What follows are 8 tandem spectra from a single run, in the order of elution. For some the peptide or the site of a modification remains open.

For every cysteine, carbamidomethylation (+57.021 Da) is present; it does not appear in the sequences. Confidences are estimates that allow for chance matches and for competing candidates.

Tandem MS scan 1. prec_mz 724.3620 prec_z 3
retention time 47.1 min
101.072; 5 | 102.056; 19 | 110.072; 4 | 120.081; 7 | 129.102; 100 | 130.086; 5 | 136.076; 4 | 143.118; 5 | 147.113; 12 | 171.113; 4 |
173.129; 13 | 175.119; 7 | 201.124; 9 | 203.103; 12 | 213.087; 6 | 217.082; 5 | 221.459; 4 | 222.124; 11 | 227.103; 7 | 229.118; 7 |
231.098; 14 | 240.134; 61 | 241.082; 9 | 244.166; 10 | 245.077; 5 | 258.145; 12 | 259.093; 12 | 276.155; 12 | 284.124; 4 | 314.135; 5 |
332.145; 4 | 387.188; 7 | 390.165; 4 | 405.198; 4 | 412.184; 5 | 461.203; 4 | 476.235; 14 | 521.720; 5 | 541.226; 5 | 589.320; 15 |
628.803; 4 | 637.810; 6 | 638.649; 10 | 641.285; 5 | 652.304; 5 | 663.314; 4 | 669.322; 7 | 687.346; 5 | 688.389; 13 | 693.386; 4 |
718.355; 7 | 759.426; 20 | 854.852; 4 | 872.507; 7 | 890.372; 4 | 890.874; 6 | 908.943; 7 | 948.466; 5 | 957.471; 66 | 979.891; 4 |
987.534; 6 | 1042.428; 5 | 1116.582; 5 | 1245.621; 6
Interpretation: EKPGEQEKEEDIAVLAEEK
How sure: firm, 99%
Molecular formula: C92H151N23O37
Mass error: +0.0 ppm
Cleavages seen: 14 of 18
Labelled peaks:
101.072; 5 "imm(Q)" | 102.056; 19 "a1" | 110.072; 4 "?" | 120.081; 7 "?" | 129.102; 100 "y1-H2O" | 130.086; 5 "y1-NH3" | 136.076; 4 "?" | 143.118; 5 "internal-AV-CO" | 147.113; 12 "y1" | 171.113; 4 "internal-AV" |
173.129; 13 "?" | 175.119; 7 "?" | 201.124; 9 "internal-DI-CO" | 203.103; 12 "y3++" | 213.087; 6 "?" | 217.082; 5 "internal-ED-CO" | 221.459; 4 "?" | 222.124; 11 "?" | 227.103; 7 "?" | 229.118; 7 "internal-DI" |
231.098; 14 "internal-EE-CO" | 240.134; 61 "b2-H2O" | 241.082; 9 "internal-EE-H2O" | 244.166; 10 "?" | 245.077; 5 "internal-ED" | 258.145; 12 "b2" | 259.093; 12 "internal-EE" | 276.155; 12 "y2" | 284.124; 4 "internal-PGE" | 314.135; 5 "?" |
332.145; 4 "?" | 387.188; 7 "y3-H2O" | 390.165; 4 "?" | 405.198; 4 "y3" | 412.184; 5 "internal-PGEQ" | 461.203; 4 "?" | 476.235; 14 "y4" | 521.720; 5 "?" | 541.226; 5 "internal-PGEQE" | 589.320; 15 "y5" |
628.803; 4 "?" | 637.810; 6 "?" | 638.649; 10 "y17+++" | 641.285; 5 "b11-H2O++" | 652.304; 5 "?" | 663.314; 4 "?" | 669.322; 7 "b6" | 687.346; 5 "?" | 688.389; 13 "y6" | 693.386; 4 "?" |
718.355; 7 "p-H2O+++" | 759.426; 20 "y7" | 854.852; 4 "?" | 872.507; 7 "y8" | 890.372; 4 "?" | 890.874; 6 "?" | 908.943; 7 "y16++" | 948.466; 5 "b17++" | 957.471; 66 "y17++" | 979.891; 4 "?" |
987.534; 6 "y9" | 1042.428; 5 "?" | 1116.582; 5 "y10" | 1245.621; 6 "y11"

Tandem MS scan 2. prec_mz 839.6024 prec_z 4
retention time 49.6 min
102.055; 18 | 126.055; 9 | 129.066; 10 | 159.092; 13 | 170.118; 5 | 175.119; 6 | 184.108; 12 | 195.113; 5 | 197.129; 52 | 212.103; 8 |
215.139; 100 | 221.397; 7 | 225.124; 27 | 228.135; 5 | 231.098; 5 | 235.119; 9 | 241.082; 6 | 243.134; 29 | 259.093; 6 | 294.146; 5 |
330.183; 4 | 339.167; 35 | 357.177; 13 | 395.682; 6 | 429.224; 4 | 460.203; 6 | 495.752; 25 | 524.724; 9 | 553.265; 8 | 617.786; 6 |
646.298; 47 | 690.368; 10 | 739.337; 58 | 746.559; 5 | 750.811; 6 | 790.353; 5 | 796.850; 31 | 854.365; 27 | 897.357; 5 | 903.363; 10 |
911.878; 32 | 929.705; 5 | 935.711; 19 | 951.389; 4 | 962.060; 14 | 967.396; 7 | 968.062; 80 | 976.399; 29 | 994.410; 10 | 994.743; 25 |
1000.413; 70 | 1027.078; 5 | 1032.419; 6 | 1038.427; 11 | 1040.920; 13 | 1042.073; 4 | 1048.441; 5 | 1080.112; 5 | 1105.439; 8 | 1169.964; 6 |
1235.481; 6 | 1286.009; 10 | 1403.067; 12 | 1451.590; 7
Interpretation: EINPPPHTMEEEEDDDWGEDTTEEAQRR
How sure: firm, 99%
Molecular formula: C137H203N39O58S
Mass error: -1.5 ppm
Cleavages seen: 21 of 27
Labelled peaks:
102.055; 18 "a1" | 126.055; 9 "?" | 129.066; 10 "?" | 159.092; 13 "imm(W)" | 170.118; 5 "?" | 175.119; 6 "y1" | 184.108; 12 "internal-NP-CO" | 195.113; 5 "internal-PP" | 197.129; 52 "?" | 212.103; 8 "internal-NP" |
215.139; 100 "a2" | 221.397; 7 "?" | 225.124; 27 "b2-H2O" | 228.135; 5 "internal-IN" | 231.098; 5 "internal-TE" | 235.119; 9 "internal-PH" | 241.082; 6 "internal-EE-H2O" | 243.134; 29 "b2" | 259.093; 6 "internal-EE" | 294.146; 5 "?" |
330.183; 4 "y5++" | 339.167; 35 "b3-H2O" | 357.177; 13 "b3" | 395.682; 6 "?" | 429.224; 4 "internal-PPPH" | 460.203; 6 "?" | 495.752; 25 "y8++" | 524.724; 9 "?" | 553.265; 8 "y9++" | 617.786; 6 "y10++" |
646.298; 47 "y11++" | 690.368; 10 "?" | 739.337; 58 "y12++" | 746.559; 5 "?" | 750.811; 6 "?" | 790.353; 5 "?" | 796.850; 31 "y13++" | 854.365; 27 "y14++" | 897.357; 5 "?" | 903.363; 10 "y22+++" |
911.878; 32 "y15++" | 929.705; 5 "?" | 935.711; 19 "y23+++" | 951.389; 4 "?" | 962.060; 14 "?" | 967.396; 7 "y16-H2O++" | 968.062; 80 "y24+++" | 976.399; 29 "y16++" | 994.410; 10 "?" | 994.743; 25 "?" |
1000.413; 70 "y25+++" | 1027.078; 5 "?" | 1032.419; 6 "?" | 1038.427; 11 "y26+++" | 1040.920; 13 "y17++" | 1042.073; 4 "?" | 1048.441; 5 "?" | 1080.112; 5 "?" | 1105.439; 8 "y18++" | 1169.964; 6 "y19++" |
1235.481; 6 "y20++" | 1286.009; 10 "y21++" | 1403.067; 12 "y23++" | 1451.590; 7 "y24++"

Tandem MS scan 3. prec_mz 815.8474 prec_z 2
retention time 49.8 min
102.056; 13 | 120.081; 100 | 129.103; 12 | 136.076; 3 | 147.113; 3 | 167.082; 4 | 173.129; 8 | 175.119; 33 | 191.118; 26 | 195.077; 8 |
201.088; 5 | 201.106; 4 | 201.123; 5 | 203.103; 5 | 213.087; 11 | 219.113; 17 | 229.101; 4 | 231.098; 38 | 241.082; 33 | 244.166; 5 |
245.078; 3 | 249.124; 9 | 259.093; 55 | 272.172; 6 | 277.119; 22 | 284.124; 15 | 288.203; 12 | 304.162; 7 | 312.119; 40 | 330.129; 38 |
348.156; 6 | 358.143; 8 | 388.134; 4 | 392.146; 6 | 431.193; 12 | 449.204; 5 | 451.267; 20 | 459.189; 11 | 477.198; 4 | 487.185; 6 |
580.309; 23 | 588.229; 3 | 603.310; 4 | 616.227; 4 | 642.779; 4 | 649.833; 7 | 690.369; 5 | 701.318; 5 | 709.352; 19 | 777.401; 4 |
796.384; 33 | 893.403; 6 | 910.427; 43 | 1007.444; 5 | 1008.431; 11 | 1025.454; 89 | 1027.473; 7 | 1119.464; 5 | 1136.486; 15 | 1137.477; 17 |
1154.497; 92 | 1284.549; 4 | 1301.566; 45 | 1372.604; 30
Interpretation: EEAFEDNSEEYIR
How sure: firm, 99%
Molecular formula: C69H99N17O29
Mass error: +0.5 ppm
Cleavages seen: 11 of 12
Labelled peaks:
102.056; 13 "a1" | 120.081; 100 "imm(F)" | 129.103; 12 "?" | 136.076; 3 "imm(Y)" | 147.113; 3 "?" | 167.082; 4 "?" | 173.129; 8 "?" | 175.119; 33 "y1" | 191.118; 26 "internal-AF-CO" | 195.077; 8 "?" |
201.088; 5 "internal-EA" | 201.106; 4 "?" | 201.123; 5 "?" | 203.103; 5 "?" | 213.087; 11 "?" | 219.113; 17 "internal-AF" | 229.101; 4 "?" | 231.098; 38 "a2" | 241.082; 33 "b2-H2O" | 244.166; 5 "?" |
245.078; 3 "internal-ED" | 249.124; 9 "internal-FE-CO" | 259.093; 55 "b2" | 272.172; 6 "?" | 277.119; 22 "internal-FE" | 284.124; 15 "?" | 288.203; 12 "y2" | 304.162; 7 "?" | 312.119; 40 "b3-H2O" | 330.129; 38 "b3" |
348.156; 6 "internal-EAF" | 358.143; 8 "?" | 388.134; 4 "?" | 392.146; 6 "internal-FED" | 431.193; 12 "?" | 449.204; 5 "a4" | 451.267; 20 "y3" | 459.189; 11 "b4-H2O" | 477.198; 4 "b4" | 487.185; 6 "?" |
580.309; 23 "y4" | 588.229; 3 "b5-H2O" | 603.310; 4 "?" | 616.227; 4 "?" | 642.779; 4 "y10-NH3++" | 649.833; 7 "?" | 690.369; 5 "?" | 701.318; 5 "?" | 709.352; 19 "y5" | 777.401; 4 "?" |
796.384; 33 "y6" | 893.403; 6 "y7-NH3" | 910.427; 43 "y7" | 1007.444; 5 "y8-H2O" | 1008.431; 11 "y8-NH3" | 1025.454; 89 "y8" | 1027.473; 7 "?" | 1119.464; 5 "?" | 1136.486; 15 "y9-H2O" | 1137.477; 17 "y9-NH3" |
1154.497; 92 "y9" | 1284.549; 4 "y10-NH3" | 1301.566; 45 "y10" | 1372.604; 30 "y11"

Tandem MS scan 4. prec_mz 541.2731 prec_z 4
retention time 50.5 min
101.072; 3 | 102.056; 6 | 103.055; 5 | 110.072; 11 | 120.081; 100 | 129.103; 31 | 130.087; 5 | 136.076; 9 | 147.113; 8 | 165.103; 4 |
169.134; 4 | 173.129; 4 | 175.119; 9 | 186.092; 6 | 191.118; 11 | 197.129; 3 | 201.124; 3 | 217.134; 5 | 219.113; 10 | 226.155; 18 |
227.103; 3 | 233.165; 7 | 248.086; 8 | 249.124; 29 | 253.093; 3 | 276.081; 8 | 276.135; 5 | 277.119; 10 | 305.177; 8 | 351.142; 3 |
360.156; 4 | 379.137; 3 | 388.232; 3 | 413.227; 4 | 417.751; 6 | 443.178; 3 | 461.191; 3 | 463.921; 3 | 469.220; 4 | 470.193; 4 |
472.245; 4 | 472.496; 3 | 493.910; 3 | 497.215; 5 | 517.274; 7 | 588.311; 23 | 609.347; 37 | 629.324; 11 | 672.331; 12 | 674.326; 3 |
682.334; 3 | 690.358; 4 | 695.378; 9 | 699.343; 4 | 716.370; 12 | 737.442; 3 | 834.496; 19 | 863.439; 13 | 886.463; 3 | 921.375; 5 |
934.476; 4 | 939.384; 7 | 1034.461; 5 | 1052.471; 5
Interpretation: FEPFDHPEESIPKPVHTR
How sure: good, 90%
Molecular formula: C99H144N26O29
Mass error: +1.9 ppm
Cleavages seen: 8 of 17
Labelled peaks:
101.072; 3 "?" | 102.056; 6 "imm(E)" | 103.055; 5 "?" | 110.072; 11 "imm(H)" | 120.081; 100 "imm(F)" | 129.103; 31 "?" | 130.087; 5 "?" | 136.076; 9 "?" | 147.113; 8 "?" | 165.103; 4 "?" |
169.134; 4 "internal-PV-CO" | 173.129; 4 "internal-SI-CO" | 175.119; 9 "y1" | 186.092; 6 "?" | 191.118; 11 "?" | 197.129; 3 "internal-PV" | 201.124; 3 "internal-SI" | 217.134; 5 "?" | 219.113; 10 "?" | 226.155; 18 "internal-PK" |
227.103; 3 "internal-EP" | 233.165; 7 "?" | 248.086; 8 "?" | 249.124; 29 "a2" | 253.093; 3 "internal-DH" | 276.081; 8 "?" | 276.135; 5 "?" | 277.119; 10 "b2" | 305.177; 8 "y5++" | 351.142; 3 "?" |
360.156; 4 "internal-PFD" | 379.137; 3 "?" | 388.232; 3 "?" | 413.227; 4 "y3" | 417.751; 6 "y7++" | 443.178; 3 "internal-PEES" | 461.191; 3 "?" | 463.921; 3 "y12+++" | 469.220; 4 "?" | 470.193; 4 "?" |
472.245; 4 "y16++++" | 472.496; 3 "y16++++ iso1" | 493.910; 3 "?" | 497.215; 5 "internal-PFDH" | 517.274; 7 "?" | 588.311; 23 "?" | 609.347; 37 "y5" | 629.324; 11 "y16+++" | 672.331; 12 "y17+++" | 674.326; 3 "?" |
682.334; 3 "?" | 690.358; 4 "?" | 695.378; 9 "y12++" | 699.343; 4 "?" | 716.370; 12 "?" | 737.442; 3 "y6" | 834.496; 19 "y7" | 863.439; 13 "?" | 886.463; 3 "?" | 921.375; 5 "?" |
934.476; 4 "y16-H2O++" | 939.384; 7 "?" | 1034.461; 5 "?" | 1052.471; 5 "?"

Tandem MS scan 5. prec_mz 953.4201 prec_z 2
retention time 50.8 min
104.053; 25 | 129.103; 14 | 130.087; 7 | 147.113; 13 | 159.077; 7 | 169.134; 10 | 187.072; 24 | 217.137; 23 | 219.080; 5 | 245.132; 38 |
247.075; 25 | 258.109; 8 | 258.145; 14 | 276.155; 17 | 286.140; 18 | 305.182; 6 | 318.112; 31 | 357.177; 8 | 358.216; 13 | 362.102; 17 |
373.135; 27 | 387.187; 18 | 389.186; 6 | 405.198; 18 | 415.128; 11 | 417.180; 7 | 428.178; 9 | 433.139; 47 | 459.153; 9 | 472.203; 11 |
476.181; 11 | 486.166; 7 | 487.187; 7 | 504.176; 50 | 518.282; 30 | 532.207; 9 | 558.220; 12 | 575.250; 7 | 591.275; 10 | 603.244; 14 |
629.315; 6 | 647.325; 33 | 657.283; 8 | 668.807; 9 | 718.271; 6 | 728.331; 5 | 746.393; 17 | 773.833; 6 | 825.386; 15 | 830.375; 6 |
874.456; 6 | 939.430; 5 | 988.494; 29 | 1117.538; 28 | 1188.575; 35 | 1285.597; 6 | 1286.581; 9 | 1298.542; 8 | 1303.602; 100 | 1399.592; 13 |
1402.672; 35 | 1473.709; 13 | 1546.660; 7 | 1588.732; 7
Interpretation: ADMDAVDAENQVELEEK
How sure: firm, 99%
Molecular formula: C77H124N20O34S
Mass error: -2.8 ppm
Cleavages seen: 15 of 16
Labelled peaks:
104.053; 25 "imm(M)" | 129.103; 14 "y1-H2O" | 130.087; 7 "y1-NH3" | 147.113; 13 "y1" | 159.077; 7 "a2" | 169.134; 10 "?" | 187.072; 24 "b2" | 217.137; 23 "?" | 219.080; 5 "internal-DM-CO" | 245.132; 38 "?" |
247.075; 25 "internal-DM" | 258.109; 8 "?" | 258.145; 14 "y2-H2O" | 276.155; 17 "y2" | 286.140; 18 "internal-DAV" | 305.182; 6 "?" | 318.112; 31 "b3" | 357.177; 8 "internal-QVE" | 358.216; 13 "?" | 362.102; 17 "internal-DMD" |
373.135; 27 "?" | 387.187; 18 "y3-H2O" | 389.186; 6 "?" | 405.198; 18 "y3" | 415.128; 11 "b4-H2O" | 417.180; 7 "internal-MDAV" | 428.178; 9 "?" | 433.139; 47 "b4" | 459.153; 9 "?" | 472.203; 11 "?" |
476.181; 11 "a5" | 486.166; 7 "b5-H2O" | 487.187; 7 "?" | 504.176; 50 "b5" | 518.282; 30 "y4" | 532.207; 9 "?" | 558.220; 12 "?" | 575.250; 7 "a6" | 591.275; 10 "?" | 603.244; 14 "b6" |
629.315; 6 "y5-H2O" | 647.325; 33 "y5" | 657.283; 8 "?" | 668.807; 9 "?" | 718.271; 6 "b7" | 728.331; 5 "?" | 746.393; 17 "y6" | 773.833; 6 "?" | 825.386; 15 "?" | 830.375; 6 "?" |
874.456; 6 "y7" | 939.430; 5 "?" | 988.494; 29 "y8" | 1117.538; 28 "y9" | 1188.575; 35 "y10" | 1285.597; 6 "y11-H2O" | 1286.581; 9 "y11-NH3" | 1298.542; 8 "?" | 1303.602; 100 "y11" | 1399.592; 13 "?" |
1402.672; 35 "y12" | 1473.709; 13 "y13" | 1546.660; 7 "?" | 1588.732; 7 "y14"

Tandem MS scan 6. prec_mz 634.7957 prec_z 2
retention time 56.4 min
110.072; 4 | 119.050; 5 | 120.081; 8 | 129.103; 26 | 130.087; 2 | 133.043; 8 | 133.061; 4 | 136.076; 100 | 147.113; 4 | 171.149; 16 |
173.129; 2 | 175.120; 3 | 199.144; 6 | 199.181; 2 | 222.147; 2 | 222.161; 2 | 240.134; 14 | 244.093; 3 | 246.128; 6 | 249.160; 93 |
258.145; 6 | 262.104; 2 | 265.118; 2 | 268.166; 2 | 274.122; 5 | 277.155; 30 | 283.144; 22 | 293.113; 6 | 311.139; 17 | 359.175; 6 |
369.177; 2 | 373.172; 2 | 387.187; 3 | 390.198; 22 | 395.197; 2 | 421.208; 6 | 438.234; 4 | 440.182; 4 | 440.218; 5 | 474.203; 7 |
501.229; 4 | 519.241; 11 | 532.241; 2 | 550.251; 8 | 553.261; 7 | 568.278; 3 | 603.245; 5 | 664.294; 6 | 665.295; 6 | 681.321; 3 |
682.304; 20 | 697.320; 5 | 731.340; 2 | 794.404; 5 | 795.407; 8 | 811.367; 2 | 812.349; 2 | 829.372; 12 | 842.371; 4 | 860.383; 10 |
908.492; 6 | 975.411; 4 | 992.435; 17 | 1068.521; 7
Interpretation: YIYFYEKEN
How sure: firm, 99%
Molecular formula: C62H81N11O18
Mass error: +0.6 ppm
Cleavages seen: 8 of 8
Labelled peaks:
110.072; 4 "?" | 119.050; 5 "?" | 120.081; 8 "imm(F)" | 129.103; 26 "?" | 130.087; 2 "?" | 133.043; 8 "?" | 133.061; 4 "y1" | 136.076; 100 "imm(Y)" | 147.113; 4 "?" | 171.149; 16 "?" |
173.129; 2 "?" | 175.120; 3 "?" | 199.144; 6 "?" | 199.181; 2 "?" | 222.147; 2 "?" | 222.161; 2 "?" | 240.134; 14 "internal-EK-H2O" | 244.093; 3 "y2-H2O" | 246.128; 6 "?" | 249.160; 93 "a2" |
258.145; 6 "internal-EK" | 262.104; 2 "y2" | 265.118; 2 "internal-YE-CO" | 268.166; 2 "?" | 274.122; 5 "?" | 277.155; 30 "b2" | 283.144; 22 "internal-YF-CO" | 293.113; 6 "internal-YE" | 311.139; 17 "internal-YF" | 359.175; 6 "?" |
369.177; 2 "internal-EKE-H2O" | 373.172; 2 "y3-NH3" | 387.187; 3 "internal-EKE" | 390.198; 22 "y3" | 395.197; 2 "?" | 421.208; 6 "internal-YEK" | 438.234; 4 "?" | 440.182; 4 "internal-FYE" | 440.218; 5 "b3" | 474.203; 7 "internal-YFY" |
501.229; 4 "y4-H2O" | 519.241; 11 "y4" | 532.241; 2 "?" | 550.251; 8 "internal-YEKE" | 553.261; 7 "y8++" | 568.278; 3 "internal-FYEK" | 603.245; 5 "internal-YFYE" | 664.294; 6 "y5-H2O" | 665.295; 6 "?" | 681.321; 3 "?" |
682.304; 20 "y5" | 697.320; 5 "?" | 731.340; 2 "?" | 794.404; 5 "?" | 795.407; 8 "?" | 811.367; 2 "y6-H2O" | 812.349; 2 "y6-NH3" | 829.372; 12 "y6" | 842.371; 4 "?" | 860.383; 10 "?" |
908.492; 6 "?" | 975.411; 4 "y7-NH3" | 992.435; 17 "y7" | 1068.521; 7 "?"

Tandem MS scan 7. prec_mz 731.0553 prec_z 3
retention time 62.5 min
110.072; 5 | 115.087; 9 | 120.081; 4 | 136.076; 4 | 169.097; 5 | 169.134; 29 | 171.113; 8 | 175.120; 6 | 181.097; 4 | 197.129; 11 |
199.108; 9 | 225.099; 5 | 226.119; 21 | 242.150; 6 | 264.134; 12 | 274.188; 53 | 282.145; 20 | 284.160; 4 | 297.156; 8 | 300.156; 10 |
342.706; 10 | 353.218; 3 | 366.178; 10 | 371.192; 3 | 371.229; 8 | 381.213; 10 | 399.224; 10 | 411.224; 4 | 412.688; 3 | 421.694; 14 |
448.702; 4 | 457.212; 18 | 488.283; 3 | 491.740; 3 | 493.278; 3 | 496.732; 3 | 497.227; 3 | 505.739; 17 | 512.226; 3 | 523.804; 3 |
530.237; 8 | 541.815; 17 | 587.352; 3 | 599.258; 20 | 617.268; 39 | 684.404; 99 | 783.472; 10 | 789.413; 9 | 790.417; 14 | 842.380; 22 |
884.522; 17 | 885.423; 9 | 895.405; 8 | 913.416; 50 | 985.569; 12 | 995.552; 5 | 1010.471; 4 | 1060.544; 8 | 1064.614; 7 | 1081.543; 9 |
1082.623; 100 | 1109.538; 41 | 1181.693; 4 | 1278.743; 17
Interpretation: HSGTFSPQAPVPTTVPVVDVR
How sure: firm, 99%
Molecular formula: C98H155N27O30
Mass error: +0.3 ppm
Cleavages seen: 15 of 20
Labelled peaks:
110.072; 5 "imm(H)" | 115.087; 9 "?" | 120.081; 4 "imm(F)" | 136.076; 4 "?" | 169.097; 5 "internal-AP" | 169.134; 29 "internal-PV-CO" | 171.113; 8 "internal-PT-CO" | 175.120; 6 "y1" | 181.097; 4 "internal-PT-H2O" | 197.129; 11 "internal-PV" |
199.108; 9 "internal-PT" | 225.099; 5 "b2" | 226.119; 21 "internal-PQ" | 242.150; 6 "?" | 264.134; 12 "?" | 274.188; 53 "y2" | 282.145; 20 "internal-PTT-H2O" | 284.160; 4 "?" | 297.156; 8 "internal-PQA" | 300.156; 10 "internal-PTT" |
342.706; 10 "y6++" | 353.218; 3 "?" | 366.178; 10 "?" | 371.192; 3 "?" | 371.229; 8 "?" | 381.213; 10 "?" | 399.224; 10 "internal-VPTT" | 411.224; 4 "internal-PVVD" | 412.688; 3 "b8-H2O++" | 421.694; 14 "b8++" |
448.702; 4 "b9-NH3++" | 457.212; 18 "b9++" | 488.283; 3 "y4" | 491.740; 3 "?" | 493.278; 3 "internal-PQAPV" | 496.732; 3 "b10-H2O++" | 497.227; 3 "b10-NH3++" | 505.739; 17 "b10++" | 512.226; 3 "b5-H2O" | 523.804; 3 "?" |
530.237; 8 "b5" | 541.815; 17 "y10++" | 587.352; 3 "y5" | 599.258; 20 "b6-H2O" | 617.268; 39 "b6" | 684.404; 99 "y6" | 783.472; 10 "y7" | 789.413; 9 "?" | 790.417; 14 "?" | 842.380; 22 "b8" |
884.522; 17 "y8" | 885.423; 9 "a9" | 895.405; 8 "b9-H2O" | 913.416; 50 "b9" | 985.569; 12 "y9" | 995.552; 5 "?" | 1010.471; 4 "b10" | 1060.544; 8 "?" | 1064.614; 7 "y10-H2O" | 1081.543; 9 "a11" |
1082.623; 100 "y10" | 1109.538; 41 "b11" | 1181.693; 4 "y11" | 1278.743; 17 "y12"

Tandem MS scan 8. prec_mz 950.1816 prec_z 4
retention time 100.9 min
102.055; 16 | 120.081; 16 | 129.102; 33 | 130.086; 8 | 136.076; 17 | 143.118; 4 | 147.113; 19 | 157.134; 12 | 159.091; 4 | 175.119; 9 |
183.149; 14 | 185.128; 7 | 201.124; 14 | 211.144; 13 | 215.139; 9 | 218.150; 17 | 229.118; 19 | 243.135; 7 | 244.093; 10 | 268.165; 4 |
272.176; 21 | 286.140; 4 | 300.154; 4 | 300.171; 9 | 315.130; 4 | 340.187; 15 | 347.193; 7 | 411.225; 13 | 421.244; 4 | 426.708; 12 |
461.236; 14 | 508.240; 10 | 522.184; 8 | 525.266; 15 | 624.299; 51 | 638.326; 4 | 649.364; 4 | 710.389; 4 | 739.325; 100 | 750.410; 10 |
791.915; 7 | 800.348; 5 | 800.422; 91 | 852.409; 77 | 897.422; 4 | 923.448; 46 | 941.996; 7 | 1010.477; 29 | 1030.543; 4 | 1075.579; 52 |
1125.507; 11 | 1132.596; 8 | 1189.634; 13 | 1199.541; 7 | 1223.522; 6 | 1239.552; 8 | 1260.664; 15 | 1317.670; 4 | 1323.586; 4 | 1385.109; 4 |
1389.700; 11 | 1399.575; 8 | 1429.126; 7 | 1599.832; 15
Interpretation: DKPVN[Deamidated]CHQYDGLVELATICALCNDSALDYNEAK
How sure: tentative, 55%
Runners-up: DKPVNCHQ[Deamidated]YDGLVELATICALCNDSALDYNEAK, speculative, 35%
Labelled peaks for the leading candidate:
102.055; 16 "imm(E)" | 120.081; 16 "?" | 129.102; 33 "y1-H2O" | 130.086; 8 "y1-NH3" | 136.076; 17 "imm(Y)" | 143.118; 4 "?" | 147.113; 19 "y1" | 157.134; 12 "internal-LA-CO" | 159.091; 4 "?" | 175.119; 9 "?" |
183.149; 14 "?" | 185.128; 7 "internal-LA" | 201.124; 14 "y2-NH3" | 211.144; 13 "?" | 215.139; 9 "internal-TI" | 218.150; 17 "y2" | 229.118; 19 "internal-VE" | 243.135; 7 "internal-EL" | 244.093; 10 "internal-NE" | 268.165; 4 "?" |
272.176; 21 "?" | 286.140; 4 "internal-DGL" | 300.154; 4 "internal-ALD" | 300.171; 9 "?" | 315.130; 4 "internal-NEA" | 340.187; 15 "?" | 347.193; 7 "y3" | 411.225; 13 "?" | 421.244; 4 "?" | 426.708; 12 "y7++" |
461.236; 14 "y4" | 508.240; 10 "?" | 522.184; 8 "internal-DYNE" | 525.266; 15 "?" | 624.299; 51 "y5" | 638.326; 4 "?" | 649.364; 4 "?" | 710.389; 4 "?" | 739.325; 100 "y6" | 750.410; 10 "?" |
791.915; 7 "?" | 800.348; 5 "?" | 800.422; 91 "?" | 852.409; 77 "y7" | 897.422; 4 "?" | 923.448; 46 "y8" | 941.996; 7 "?" | 1010.477; 29 "y9" | 1030.543; 4 "?" | 1075.579; 52 "?" |
1125.507; 11 "y10" | 1132.596; 8 "?" | 1189.634; 13 "?" | 1199.541; 7 "?" | 1223.522; 6 "?" | 1239.552; 8 "y11" | 1260.664; 15 "?" | 1317.670; 4 "?" | 1323.586; 4 "?" | 1385.109; 4 "?" |
1389.700; 11 "?" | 1399.575; 8 "y12" | 1429.126; 7 "b25-H2O++" | 1599.832; 15 "?"

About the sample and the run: Material from Homo sapiens was analysed. The sample: material: bladder tissue; method: LC-MS/MS, Q Exactive HF. Fragmented using HCD.